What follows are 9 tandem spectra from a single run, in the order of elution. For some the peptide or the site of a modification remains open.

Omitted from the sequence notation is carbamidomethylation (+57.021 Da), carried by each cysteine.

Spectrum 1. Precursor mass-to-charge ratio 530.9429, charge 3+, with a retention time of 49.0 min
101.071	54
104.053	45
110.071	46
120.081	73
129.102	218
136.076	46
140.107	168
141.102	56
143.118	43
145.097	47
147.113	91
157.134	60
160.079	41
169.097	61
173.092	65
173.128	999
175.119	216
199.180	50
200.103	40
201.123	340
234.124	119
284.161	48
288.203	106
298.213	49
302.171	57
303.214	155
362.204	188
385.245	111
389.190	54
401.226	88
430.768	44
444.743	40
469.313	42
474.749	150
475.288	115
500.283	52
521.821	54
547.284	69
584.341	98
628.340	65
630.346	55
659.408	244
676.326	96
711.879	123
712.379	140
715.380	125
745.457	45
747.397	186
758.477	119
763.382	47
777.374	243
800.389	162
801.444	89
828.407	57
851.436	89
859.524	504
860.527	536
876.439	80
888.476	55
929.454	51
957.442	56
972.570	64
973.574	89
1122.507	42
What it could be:
  KGVAIN[+0.9840]MVTEEDKR 99%
Mods: deamidation on N6
Protein match: Eukaryotic initiation factor 4A-I (EIF4A1, P60842)
Protein's organism: Homo sapiens
Precursor neutral mass: 1589.807 Da
Ions assigned:
| m/z | ion |
|---|---|
| 104.053 | imm(M) |
| 169.097 | b2-NH3 |
| 175.119 | y1 |
| 284.161 | b6-NH3^2 |
| 303.214 | y2 |
| 389.190 | y6^2 |
| 469.313 | b5 |
| 547.284 | y4 |
| 584.341 | b6 |
| 676.326 | y5 |
| 715.380 | b7 |
| 777.374 | y6 |
| 876.439 | y7 |
| 1122.507 | y9 |

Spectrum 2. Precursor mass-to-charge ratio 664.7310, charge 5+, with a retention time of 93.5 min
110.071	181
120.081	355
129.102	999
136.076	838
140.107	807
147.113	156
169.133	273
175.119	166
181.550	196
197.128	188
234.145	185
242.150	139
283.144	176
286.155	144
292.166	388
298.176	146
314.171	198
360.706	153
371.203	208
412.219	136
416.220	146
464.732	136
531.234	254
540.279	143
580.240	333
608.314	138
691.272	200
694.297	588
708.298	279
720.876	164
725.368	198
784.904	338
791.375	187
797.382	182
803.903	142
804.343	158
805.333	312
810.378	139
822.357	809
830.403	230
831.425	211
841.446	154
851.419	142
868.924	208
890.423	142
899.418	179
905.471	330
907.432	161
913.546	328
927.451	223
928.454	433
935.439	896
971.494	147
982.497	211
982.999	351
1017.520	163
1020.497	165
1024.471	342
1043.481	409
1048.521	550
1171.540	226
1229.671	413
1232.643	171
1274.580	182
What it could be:
  YKPVTNQVECHPYLTQEK[+56.0262]LIQYCHSK 85%
Mods: propionylation on K18
Precursor neutral mass: 3318.619 Da
Ions assigned:
| m/z | ion |
|---|---|
| 110.071 | imm(H) |
| 129.102 | y1-H2O |
| 136.076 | imm(Y) |
| 147.113 | y1 |
| 234.145 | y2 |
| 292.166 | b2 |
| 298.176 | int(PVT) |
| 371.203 | y3 |
| 412.219 | int(PVTN) |
| 416.220 | b7^2 |
| 531.234 | y4 |
| 540.279 | int(PVTNQ) |
| 608.314 | y9-NH3^2 |
| 694.297 | y5 |
| 797.382 | y18^3 |
| 804.343 | y6-H2O |
| 805.333 | y6-NH3 |
| 822.357 | y6 |
| 830.403 | y19^3 |
| 907.432 | b15-NH3^2 |
| 935.439 | y7 |
| 982.497 | y15^2 |
| 982.999 | y15^2 iso1 |
| 1048.521 | y8 |
| 1232.643 | y9 |

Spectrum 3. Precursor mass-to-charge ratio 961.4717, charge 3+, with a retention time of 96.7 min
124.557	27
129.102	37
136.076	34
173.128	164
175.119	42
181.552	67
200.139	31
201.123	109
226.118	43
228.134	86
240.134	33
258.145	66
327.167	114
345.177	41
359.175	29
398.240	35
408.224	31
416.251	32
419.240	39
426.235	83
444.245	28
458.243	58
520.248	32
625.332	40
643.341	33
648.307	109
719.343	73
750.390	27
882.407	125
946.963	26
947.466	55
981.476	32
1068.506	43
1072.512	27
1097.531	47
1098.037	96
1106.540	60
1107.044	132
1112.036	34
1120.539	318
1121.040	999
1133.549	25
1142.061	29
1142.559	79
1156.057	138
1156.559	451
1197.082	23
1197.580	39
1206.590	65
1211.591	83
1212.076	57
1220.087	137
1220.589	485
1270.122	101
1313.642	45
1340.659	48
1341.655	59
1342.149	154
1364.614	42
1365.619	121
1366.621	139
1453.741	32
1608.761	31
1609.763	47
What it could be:
  SLGSVQAPSYGARPVS[+27.9949]SAASVYAGAGGSGSR 40%
  SLGSVQAPSYGARPVSS[+27.9949]AASVYAGAGGSGSR 40%
The site of the modification is ambiguous.
Protein match: Keratin, type I cytoskeletal 18 (KRT18, P05783)
Protein's organism: Homo sapiens
Precursor neutral mass: 2881.393 Da
Ions assigned (top candidate):
| m/z | ion |
|---|---|
| 136.076 | imm(Y) |
| 173.128 | a2 |
| 175.119 | y1 |
| 201.123 | b2 |
| 240.134 | b3-H2O |
| 258.145 | b3 |
| 327.167 | b4-H2O |
| 345.177 | b4 |
| 416.251 | a5 |
| 426.235 | b5-H2O |
| 444.245 | b5 |
| 520.248 | y6 |
| 625.332 | b7-H2O |
| 643.341 | b7 |
| 648.307 | y8 |
| 719.343 | y9 |
| 882.407 | y10 |
| 946.963 | y21^2 |
| 947.466 | y21^2 iso1 |
| 981.476 | y11 |
| 1068.506 | y12 |
| 1120.539 | y24^2 |
| 1156.057 | y25^2 |
| 1220.087 | y26^2 |
| 1341.655 | y29^2 |
| 1342.149 | y29^2 iso1 |
| 1453.741 | b15-NH3 |
| 1608.761 | y18 |
| 1609.763 | y18 iso1 |

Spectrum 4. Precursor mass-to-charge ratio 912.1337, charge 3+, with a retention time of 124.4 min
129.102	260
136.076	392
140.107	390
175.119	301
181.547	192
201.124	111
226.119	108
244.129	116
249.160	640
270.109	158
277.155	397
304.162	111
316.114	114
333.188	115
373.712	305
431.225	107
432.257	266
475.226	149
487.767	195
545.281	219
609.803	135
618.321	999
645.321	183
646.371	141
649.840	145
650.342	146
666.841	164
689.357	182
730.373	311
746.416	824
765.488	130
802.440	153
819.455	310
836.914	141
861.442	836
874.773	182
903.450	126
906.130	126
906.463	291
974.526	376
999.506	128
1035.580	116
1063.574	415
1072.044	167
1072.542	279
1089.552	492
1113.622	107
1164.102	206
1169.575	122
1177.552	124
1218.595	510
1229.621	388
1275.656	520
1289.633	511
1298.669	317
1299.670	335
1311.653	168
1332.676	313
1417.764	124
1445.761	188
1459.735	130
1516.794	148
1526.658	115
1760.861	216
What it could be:
  LYMK[+56.0262]ARPFPDGLAEDIDKGEVSAR 90%
Mods: propionylation on K4
Protein match: Elongation factor 2 (EEF2, P13639)
Protein's organism: Homo sapiens
Precursor neutral mass: 2733.379 Da
Ions assigned:
| m/z | ion |
|---|---|
| 136.076 | imm(Y) |
| 175.119 | y1 |
| 244.129 | int(DK) |
| 249.160 | a2 |
| 270.109 | int(PDG) |
| 277.155 | b2 |
| 316.114 | int(AED) |
| 333.188 | y3 |
| 373.712 | y7^2 |
| 431.225 | y8^2 |
| 432.257 | y4 |
| 487.767 | y9^2 |
| 545.281 | y10^2 |
| 609.803 | y11^2 |
| 618.321 | y6 |
| 645.321 | y12^2 |
| 666.841 | b11^2 |
| 730.373 | y14^2 |
| 746.416 | y7 |
| 819.455 | b6 |
| 861.442 | y8 |
| 906.130 | prec-H2O^3 |
| 906.463 | prec-NH3^3 |
| 974.526 | y9 |
| 1035.580 | a8 |
| 1063.574 | b8 |
| 1072.044 | y20^2 |
| 1072.542 | y20^2 iso1 |
| 1089.552 | y10 |
| 1164.102 | y21^2 |
| 1218.595 | y11 |
| 1229.621 | y22^2 |
| 1275.656 | b10 |
| 1289.633 | y12 |
| 1332.676 | b11 |
| 1417.764 | a12 |
| 1445.761 | b12 |
| 1459.735 | y14 |
| 1516.794 | b13 |
| 1760.861 | b15 |

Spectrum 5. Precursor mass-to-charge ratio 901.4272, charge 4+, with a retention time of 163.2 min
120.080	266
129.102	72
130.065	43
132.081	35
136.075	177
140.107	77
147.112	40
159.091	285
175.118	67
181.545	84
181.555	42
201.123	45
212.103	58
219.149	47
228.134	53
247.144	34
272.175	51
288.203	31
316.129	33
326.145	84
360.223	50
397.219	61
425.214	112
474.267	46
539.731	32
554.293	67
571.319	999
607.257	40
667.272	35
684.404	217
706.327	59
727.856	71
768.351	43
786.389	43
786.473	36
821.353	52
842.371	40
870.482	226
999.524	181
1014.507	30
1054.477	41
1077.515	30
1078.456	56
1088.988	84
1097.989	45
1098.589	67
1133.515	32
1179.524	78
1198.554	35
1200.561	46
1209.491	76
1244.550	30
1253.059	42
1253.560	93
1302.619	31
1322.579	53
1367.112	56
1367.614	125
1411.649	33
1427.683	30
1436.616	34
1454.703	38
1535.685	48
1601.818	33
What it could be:
  MSMKEVDEQMLNVQN[+0.9840]KNSSYFVEWIPNNVK 50%
  MSMKEVDEQMLNVQNKN[+0.9840]SSYFVEWIPNNVK 45%
The site of the modification is ambiguous.
Precursor neutral mass: 3601.680 Da
Ions assigned (top candidate):
| m/z | ion |
|---|---|
| 120.080 | imm(F) |
| 129.102 | y1-H2O |
| 136.075 | imm(Y) |
| 147.112 | y1 |
| 159.091 | imm(W) |
| 212.103 | int(PN) |
| 219.149 | int(FV-CO) |
| 228.134 | int(LN) |
| 247.144 | int(FV) |
| 316.129 | int(EW) |
| 326.145 | int(PNN) |
| 360.223 | y3 |
| 425.214 | int(PNNV) |
| 474.267 | y4 |
| 539.731 | b9^2 |
| 554.293 | y5-NH3 |
| 571.319 | y5 |
| 607.257 | b5 |
| 684.404 | y6 |
| 706.327 | b6 |
| 768.351 | b13^2 |
| 821.353 | b7 |
| 870.482 | y7 |
| 999.524 | y8 |
| 1054.477 | b18^2 |
| 1078.456 | b9 |
| 1088.988 | b19-H2O^2 |
| 1097.989 | b19^2 |
| 1098.589 | y9 |
| 1179.524 | b20^2 |
| 1209.491 | b10 |
| 1244.550 | b21-NH3^2 |
| 1253.059 | b21^2 |
| 1253.560 | b21^2 iso1 |
| 1322.579 | b11 |
| 1367.112 | b23^2 |
| 1367.614 | b23^2 iso1 |
| 1436.616 | b12 |
| 1535.685 | b13 |

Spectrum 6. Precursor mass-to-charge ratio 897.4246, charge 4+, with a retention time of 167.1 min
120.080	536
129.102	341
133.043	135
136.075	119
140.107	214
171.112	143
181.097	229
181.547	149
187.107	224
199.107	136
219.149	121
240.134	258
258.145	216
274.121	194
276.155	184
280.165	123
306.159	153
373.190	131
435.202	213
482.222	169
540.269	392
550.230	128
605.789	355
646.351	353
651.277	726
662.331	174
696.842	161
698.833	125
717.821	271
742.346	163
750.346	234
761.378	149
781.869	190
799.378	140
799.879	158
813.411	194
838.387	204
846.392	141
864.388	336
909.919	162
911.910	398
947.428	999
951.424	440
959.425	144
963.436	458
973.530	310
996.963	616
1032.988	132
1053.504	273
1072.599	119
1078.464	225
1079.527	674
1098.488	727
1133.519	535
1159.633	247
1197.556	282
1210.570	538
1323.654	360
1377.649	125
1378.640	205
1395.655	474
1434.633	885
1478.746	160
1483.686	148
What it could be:
  EGAKLECGGGPWGNK[+56.0262]GYFVQPTVFSNVTDEMR 40%
Precursor neutral mass: 3585.669 Da
Ions assigned:
| m/z | ion |
|---|---|
| 120.080 | imm(F) |
| 133.043 | imm(C(cam)) |
| 136.075 | imm(Y) |
| 306.159 | y2 |
| 435.202 | y3 |
| 550.230 | y4 |
| 651.277 | y5 |
| 750.346 | y6 |
| 799.378 | b15^2 |
| 799.879 | b15^2 iso1 |
| 864.388 | y7 |
| 951.424 | y8 |
| 959.425 | b10 |
| 1098.488 | y9 |
| 1197.556 | y10 |
| 1377.649 | y12-H2O |
| 1378.640 | y12-NH3 |
| 1395.655 | y12 |

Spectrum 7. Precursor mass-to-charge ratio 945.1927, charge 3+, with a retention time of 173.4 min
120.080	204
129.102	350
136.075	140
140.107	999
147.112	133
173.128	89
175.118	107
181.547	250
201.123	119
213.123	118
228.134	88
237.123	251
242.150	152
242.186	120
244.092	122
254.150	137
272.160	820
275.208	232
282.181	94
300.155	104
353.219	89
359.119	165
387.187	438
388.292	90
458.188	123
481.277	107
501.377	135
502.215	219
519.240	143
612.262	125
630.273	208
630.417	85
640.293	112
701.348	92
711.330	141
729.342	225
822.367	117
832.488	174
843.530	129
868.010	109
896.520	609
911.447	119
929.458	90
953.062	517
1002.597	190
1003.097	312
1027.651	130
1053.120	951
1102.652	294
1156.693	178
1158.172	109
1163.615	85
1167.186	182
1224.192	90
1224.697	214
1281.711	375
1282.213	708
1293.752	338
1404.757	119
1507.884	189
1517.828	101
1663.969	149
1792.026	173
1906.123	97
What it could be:
  SK[+56.0262]DDQVTVIGAGVTLHEALAAAELLKK 90%
Mods: propionylation on K2
Protein match: Transketolase (TKT, P29401)
Protein's organism: Homo sapiens
Precursor neutral mass: 2832.556 Da
Ions assigned:
| m/z | ion |
|---|---|
| 129.102 | y1-H2O |
| 147.112 | y1 |
| 173.128 | int(VT-CO) |
| 201.123 | int(VT) |
| 228.134 | int(QV) |
| 242.150 | int(IGA) |
| 242.186 | int(LK) |
| 244.092 | int(DQ) |
| 254.150 | b2-H2O |
| 272.160 | b2 |
| 275.208 | y2 |
| 300.155 | int(K[+56.0262]D) |
| 359.119 | int(DDQ) |
| 387.187 | b3 |
| 388.292 | y3 |
| 458.188 | int(DDQV) |
| 501.377 | y4 |
| 502.215 | b4 |
| 612.262 | b5-H2O |
| 630.273 | b5 |
| 630.417 | y5 |
| 701.348 | a6 |
| 711.330 | b6-H2O |
| 729.342 | b6 |
| 832.488 | y16^2 |
| 843.530 | y8 |
| 868.010 | y17^2 |
| 896.520 | y18^2 |
| 911.447 | b8-H2O |
| 929.458 | b8 |
| 953.062 | y19^2 |
| 1002.597 | y20^2 |
| 1003.097 | y20^2 iso1 |
| 1027.651 | y10 |
| 1053.120 | y21^2 |
| 1102.652 | y22^2 |
| 1156.693 | y11 |
| 1158.172 | y23-NH3^2 |
| 1224.192 | y24^2 |
| 1224.697 | y24^2 iso1 |
| 1281.711 | y25^2 |
| 1282.213 | y25^2 iso1 |
| 1293.752 | y12 |
| 1507.884 | y14 |
| 1663.969 | y16 |
| 1792.026 | y18 |

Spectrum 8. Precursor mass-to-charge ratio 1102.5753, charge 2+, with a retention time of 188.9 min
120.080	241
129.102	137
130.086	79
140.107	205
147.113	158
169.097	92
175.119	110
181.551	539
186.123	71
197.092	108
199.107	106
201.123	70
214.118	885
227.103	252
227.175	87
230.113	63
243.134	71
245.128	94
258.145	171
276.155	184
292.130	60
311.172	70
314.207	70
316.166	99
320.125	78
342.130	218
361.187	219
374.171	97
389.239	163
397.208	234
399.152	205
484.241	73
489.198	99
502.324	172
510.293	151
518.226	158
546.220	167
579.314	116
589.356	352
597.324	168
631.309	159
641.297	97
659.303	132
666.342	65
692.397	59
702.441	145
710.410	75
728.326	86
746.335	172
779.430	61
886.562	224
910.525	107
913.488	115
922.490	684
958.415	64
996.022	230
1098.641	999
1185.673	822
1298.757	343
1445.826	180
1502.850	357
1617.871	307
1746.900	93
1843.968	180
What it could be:
  VNFPEN[+0.9840]GFLSPDK[+56.0262]LSLLEK 90%
Mods: deamidation on N6 and propionylation on K13
Protein match: DnaJ homolog subfamily A member 1 (DNAJA1, P31689)
Protein's organism: Homo sapiens
Precursor neutral mass: 2203.136 Da
Ions assigned:
| m/z | ion |
|---|---|
| 120.080 | imm(F) |
| 129.102 | y1-H2O |
| 130.086 | y1-NH3 |
| 147.113 | y1 |
| 186.123 | a2 |
| 197.092 | b2-NH3 |
| 199.107 | int(PE-CO) |
| 201.123 | int(LS) |
| 214.118 | b2 |
| 227.103 | int(PE) |
| 227.175 | int(LL) |
| 243.134 | int(LE) |
| 245.128 | int(FP) |
| 258.145 | y2-H2O |
| 276.155 | y2 |
| 314.207 | int(LSL) |
| 320.125 | int(N[+0.9840]GF) |
| 342.130 | int(PEN[+0.9840]) |
| 361.187 | b3 |
| 374.171 | int(FPE) |
| 389.239 | y3 |
| 397.208 | int(PDK[+56.0262]) |
| 399.152 | int(PEN[+0.9840]G) |
| 484.241 | int(SPDK[+56.0262]) |
| 489.198 | int(FPEN[+0.9840]) |
| 502.324 | y4 |
| 510.293 | int(PDK[+56.0262]L) |
| 546.220 | int(PEN[+0.9840]GF) |
| 589.356 | y5 |
| 597.324 | int(PDK[+56.0262]LS) |
| 659.303 | int(PEN[+0.9840]GFL) |
| 702.441 | y6 |
| 710.410 | int(PDK[+56.0262]LSL) |
| 886.562 | y7 |
| 913.488 | y16-H2O^2 |
| 922.490 | y16^2 |
| 996.022 | y17^2 |
| 1098.641 | y9 |
| 1185.673 | y10 |
| 1298.757 | y11 |
| 1445.826 | y12 |
| 1502.850 | y13 |
| 1617.871 | y14 |
| 1843.968 | y16 |

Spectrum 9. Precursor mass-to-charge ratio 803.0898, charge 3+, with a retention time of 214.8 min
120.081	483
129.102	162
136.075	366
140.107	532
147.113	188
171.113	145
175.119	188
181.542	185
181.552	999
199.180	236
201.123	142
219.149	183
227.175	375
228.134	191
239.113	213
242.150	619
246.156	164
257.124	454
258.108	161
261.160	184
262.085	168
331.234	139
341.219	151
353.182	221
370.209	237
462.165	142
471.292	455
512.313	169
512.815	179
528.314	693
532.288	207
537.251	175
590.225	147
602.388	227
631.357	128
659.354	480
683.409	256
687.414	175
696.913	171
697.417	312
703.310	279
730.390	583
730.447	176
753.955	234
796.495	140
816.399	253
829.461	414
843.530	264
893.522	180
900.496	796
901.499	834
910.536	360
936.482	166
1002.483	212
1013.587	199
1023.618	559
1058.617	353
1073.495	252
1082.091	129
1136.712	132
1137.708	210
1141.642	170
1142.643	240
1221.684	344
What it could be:
  NM[+15.9949]AEQIIQEIYSQIQSK[+56.0262]K[+56.0262]K 90%
Mods: oxidation on M2, propionylation on K17 and propionylation on K18
Protein match: Transketolase (TKT, P29401)
Protein's organism: Homo sapiens
Precursor neutral mass: 2406.248 Da
Ions assigned:
| m/z | ion |
|---|---|
| 129.102 | y1-H2O |
| 136.075 | imm(Y) |
| 147.113 | y1 |
| 262.085 | b2 |
| 331.234 | y2 |
| 462.165 | b4 |
| 590.225 | b5 |
| 602.388 | y4 |
| 703.310 | b6 |
| 730.447 | y5 |
| 816.399 | b7 |
| 843.530 | y6 |
| 1058.617 | y8 |
| 1073.495 | b9 |
| 1221.684 | y9 |

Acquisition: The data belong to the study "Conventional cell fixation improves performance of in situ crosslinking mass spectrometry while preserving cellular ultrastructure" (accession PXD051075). Species in the dataset: Escherichia coli and Homo sapiens. Experimental condition: strain: A549; material: cells; treatment: no fixation; dose: 1 mM labeling reagent; time: 30 min labeling; medium: Ham's F-12K with 10% FBS. Cleavage enzyme: trypsin. Fragmentation was carried out by HCD, with Orbitrap Eclipse as the instrument.